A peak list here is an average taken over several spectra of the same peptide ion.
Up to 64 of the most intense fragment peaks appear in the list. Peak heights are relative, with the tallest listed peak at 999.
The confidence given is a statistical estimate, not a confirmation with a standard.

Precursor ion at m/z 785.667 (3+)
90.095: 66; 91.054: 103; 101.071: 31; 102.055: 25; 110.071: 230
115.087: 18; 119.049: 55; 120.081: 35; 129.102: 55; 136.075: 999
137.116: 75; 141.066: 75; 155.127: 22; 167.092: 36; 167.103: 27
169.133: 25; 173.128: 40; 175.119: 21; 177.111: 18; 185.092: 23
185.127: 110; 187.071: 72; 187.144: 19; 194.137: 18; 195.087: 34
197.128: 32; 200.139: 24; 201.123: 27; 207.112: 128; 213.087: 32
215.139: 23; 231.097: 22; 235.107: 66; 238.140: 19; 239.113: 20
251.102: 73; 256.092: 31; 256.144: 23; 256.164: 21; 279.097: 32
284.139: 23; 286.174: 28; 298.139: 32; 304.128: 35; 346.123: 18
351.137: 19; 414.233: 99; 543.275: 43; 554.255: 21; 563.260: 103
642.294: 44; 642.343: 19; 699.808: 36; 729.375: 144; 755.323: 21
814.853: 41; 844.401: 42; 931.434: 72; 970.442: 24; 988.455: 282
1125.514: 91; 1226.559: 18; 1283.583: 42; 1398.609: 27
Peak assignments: 187.071: b2, 346.123: internal TEN[Deamidated], 102.055: E immonium, 110.071: H immonium, 136.075: Y immonium
Call: ADYADSLTEN[Deamidated]GTHGSDSVESAAR[Deamidated]
Reliability: 60%

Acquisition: This sample is of Escherichia coli origin. The experiment used HCD for fragmentation.